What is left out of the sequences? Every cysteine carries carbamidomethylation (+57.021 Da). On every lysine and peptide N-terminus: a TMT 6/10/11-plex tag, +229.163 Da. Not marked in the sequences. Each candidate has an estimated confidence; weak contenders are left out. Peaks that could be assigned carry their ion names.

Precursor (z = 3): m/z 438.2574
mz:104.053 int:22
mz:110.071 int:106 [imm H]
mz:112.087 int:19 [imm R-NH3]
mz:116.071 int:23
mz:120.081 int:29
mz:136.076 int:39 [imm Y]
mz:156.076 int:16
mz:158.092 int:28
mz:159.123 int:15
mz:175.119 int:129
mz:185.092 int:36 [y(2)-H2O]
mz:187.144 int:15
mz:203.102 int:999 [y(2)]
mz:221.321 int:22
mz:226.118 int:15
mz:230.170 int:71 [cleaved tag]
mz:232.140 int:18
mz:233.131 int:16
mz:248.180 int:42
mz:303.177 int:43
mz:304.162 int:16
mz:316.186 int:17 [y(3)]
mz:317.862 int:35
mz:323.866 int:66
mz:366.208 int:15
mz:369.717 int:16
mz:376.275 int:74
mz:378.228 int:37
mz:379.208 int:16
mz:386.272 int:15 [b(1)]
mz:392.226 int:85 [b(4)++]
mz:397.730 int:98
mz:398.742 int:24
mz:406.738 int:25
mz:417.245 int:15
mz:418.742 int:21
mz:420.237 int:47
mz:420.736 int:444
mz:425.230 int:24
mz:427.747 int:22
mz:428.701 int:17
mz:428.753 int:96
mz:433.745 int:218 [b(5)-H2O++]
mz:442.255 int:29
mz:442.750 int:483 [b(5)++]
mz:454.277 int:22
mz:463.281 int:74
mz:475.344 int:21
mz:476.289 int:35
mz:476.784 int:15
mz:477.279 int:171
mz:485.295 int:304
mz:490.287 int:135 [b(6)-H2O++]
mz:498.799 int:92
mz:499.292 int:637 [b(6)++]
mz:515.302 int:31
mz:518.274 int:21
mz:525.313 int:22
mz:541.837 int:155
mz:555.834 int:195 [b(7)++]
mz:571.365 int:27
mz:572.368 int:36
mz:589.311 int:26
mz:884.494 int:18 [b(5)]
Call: RPYHTIIPS, fairly high
Chemical formula: C58[13C]4H98N15[15N]O15 | Monoisotopic mass: 1311.7502 Da | Precursor error: +0.1 ppm | Intensity explained: 54% | Backbone bonds with an ion: 5 of 8 | Peptide ends: one end was not made by the enzyme

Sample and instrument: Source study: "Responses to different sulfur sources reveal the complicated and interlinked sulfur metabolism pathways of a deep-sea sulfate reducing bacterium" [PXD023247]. The sample comes from Oceanidesulfovibrio marinus. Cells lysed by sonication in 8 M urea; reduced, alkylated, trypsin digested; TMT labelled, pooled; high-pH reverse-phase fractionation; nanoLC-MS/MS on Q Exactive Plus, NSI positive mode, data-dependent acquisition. Sample conditions: run type: fraction series; strain: CS1; material: cells. Cleaved with trypsin. Tandem mass spectra were obtained on Q Exactive Plus by means of HCD fragmentation.